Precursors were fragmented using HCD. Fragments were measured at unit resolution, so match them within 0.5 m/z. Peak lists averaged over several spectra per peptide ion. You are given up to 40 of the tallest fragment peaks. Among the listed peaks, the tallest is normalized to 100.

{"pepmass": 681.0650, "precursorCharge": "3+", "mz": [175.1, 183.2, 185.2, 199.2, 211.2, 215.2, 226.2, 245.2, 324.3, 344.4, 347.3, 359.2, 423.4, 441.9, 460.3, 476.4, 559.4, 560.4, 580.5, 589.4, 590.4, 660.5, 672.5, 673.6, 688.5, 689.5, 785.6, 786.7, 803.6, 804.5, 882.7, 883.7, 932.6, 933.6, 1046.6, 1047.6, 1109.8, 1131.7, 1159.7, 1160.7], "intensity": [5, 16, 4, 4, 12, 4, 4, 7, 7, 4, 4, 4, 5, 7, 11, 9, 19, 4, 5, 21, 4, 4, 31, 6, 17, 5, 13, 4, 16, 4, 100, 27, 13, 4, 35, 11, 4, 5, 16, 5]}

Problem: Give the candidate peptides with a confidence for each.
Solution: HGPLALVDENLPIIVIATR
Assignment confidence: 99%

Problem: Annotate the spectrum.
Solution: 175.1 is y1, 347.3 is y3, 441.9 is y8^2, 460.3 is y4, 476.4 is b5, 559.4 is y5, 560.4 is y5 iso1, 580.5 is b11^2, 589.4 is b6, 590.4 is b6 iso1, 660.5 is a7, 672.5 is y6, 673.6 is y6 iso1, 688.5 is b7, 689.5 is b7 iso1, 785.6 is y7, 786.7 is y7 iso1, 803.6 is b8, 804.5 is b8 iso1, 882.7 is y8, 932.6 is b9, 933.6 is b9 iso1, 1046.6 is b10, 1047.6 is b10 iso1, 1109.8 is y10, 1159.7 is b11, 1160.7 is b11 iso1